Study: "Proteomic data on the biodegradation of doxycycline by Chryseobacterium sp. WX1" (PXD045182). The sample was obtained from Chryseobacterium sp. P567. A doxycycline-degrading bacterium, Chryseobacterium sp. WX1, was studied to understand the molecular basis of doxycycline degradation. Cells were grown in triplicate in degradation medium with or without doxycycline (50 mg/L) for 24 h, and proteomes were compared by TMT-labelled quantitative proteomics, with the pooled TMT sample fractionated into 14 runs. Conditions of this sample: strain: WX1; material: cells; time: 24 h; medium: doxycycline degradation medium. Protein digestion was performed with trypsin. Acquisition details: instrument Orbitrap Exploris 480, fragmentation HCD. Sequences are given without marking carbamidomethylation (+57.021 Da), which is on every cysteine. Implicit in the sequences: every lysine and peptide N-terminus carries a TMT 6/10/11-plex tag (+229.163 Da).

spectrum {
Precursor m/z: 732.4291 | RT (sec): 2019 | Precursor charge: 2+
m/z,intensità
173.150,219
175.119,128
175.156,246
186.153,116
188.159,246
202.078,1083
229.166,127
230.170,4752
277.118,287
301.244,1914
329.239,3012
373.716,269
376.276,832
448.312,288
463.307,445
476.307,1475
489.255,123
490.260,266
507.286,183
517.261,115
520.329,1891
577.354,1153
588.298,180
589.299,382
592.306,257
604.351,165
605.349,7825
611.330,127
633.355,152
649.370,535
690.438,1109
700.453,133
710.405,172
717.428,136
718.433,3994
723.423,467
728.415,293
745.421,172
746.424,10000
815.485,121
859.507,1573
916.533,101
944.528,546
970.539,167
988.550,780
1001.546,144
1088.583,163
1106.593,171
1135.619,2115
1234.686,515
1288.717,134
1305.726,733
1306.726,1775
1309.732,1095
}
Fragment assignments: 230.17 is whole tag | 277.12 is FE internal | 301.24 is a1 | 329.24 is b1 | 373.72 is y5^2 | 376.28 is y1 | 448.31 is a2 | 463.31 is y2 | 476.31 is b2 | 520.33 is y3 | 577.35 is a3 | 605.35 is b3 | 649.37 is y4 | 690.44 is a4 | 718.43 is b4 | 723.42 is precursor-18^2 | 728.42 is y5-18 | 746.42 is y5 | 815.49 is b5 | 859.51 is y6 | 916.53 is a6 | 944.53 is b6 | 970.54 is y7-18 | 988.55 is y7 | 1001.55 is b7 | 1088.58 is b8 | 1135.62 is y8
Candidates, best first:
1. VFEIPEGSK	near certain, 99%
Mods: only the fixed ones
Molecular formula: C62[13C]8H112N12[15N]2O19
Precursor error: -0.1 ppm
Bond coverage: 8 of 8
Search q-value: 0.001
Observed mass: 1462.844 Da
Order not fixed by the main ion series: none